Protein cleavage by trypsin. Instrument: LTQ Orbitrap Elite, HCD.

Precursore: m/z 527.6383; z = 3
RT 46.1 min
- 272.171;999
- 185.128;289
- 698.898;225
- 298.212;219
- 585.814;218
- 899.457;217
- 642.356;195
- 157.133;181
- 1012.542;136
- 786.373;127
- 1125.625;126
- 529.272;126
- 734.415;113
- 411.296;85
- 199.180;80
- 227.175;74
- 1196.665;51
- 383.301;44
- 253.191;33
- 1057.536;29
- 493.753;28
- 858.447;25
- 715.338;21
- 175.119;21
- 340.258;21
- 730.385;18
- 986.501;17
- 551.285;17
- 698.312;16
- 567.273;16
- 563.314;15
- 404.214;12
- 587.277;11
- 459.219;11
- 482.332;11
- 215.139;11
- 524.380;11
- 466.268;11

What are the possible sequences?
LALLIAQQSQKDPR
Confidence: probable, 90%

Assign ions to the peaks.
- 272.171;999 y2
- 185.128;289 b2
- 698.898;225 y12 2+
- 298.212;219 b3
- 585.814;218 y10 2+
- 899.457;217 ?
- 642.356;195 y11 2+
- 157.133;181 a2
- 1012.542;136 ?
- 786.373;127 ?
- 1125.625;126 ?
- 529.272;126 y9 2+
- 734.415;113 y13 2+
- 411.296;85 b4
- 199.180;80 int(LL-CO)
- 227.175;74 int(LL)
- 1196.665;51 ?
- 383.301;44 a4
- 253.191;33 ?
- 1057.536;29 y9
- 493.753;28 y8 2+
- 858.447;25 y7
- 715.338;21 ?
- 175.119;21 y1
- 340.258;21 int(LLI)
- 730.385;18 y6
- 986.501;17 y8
- 551.285;17 ?
- 698.312;16 ?
- 567.273;16 ?
- 563.314;15 ?
- 404.214;12 ?
- 587.277;11 ?
- 459.219;11 int(SQKD)
- 482.332;11 ?
- 215.139;11 ?
- 524.380;11 b5
- 466.268;11 y12 3+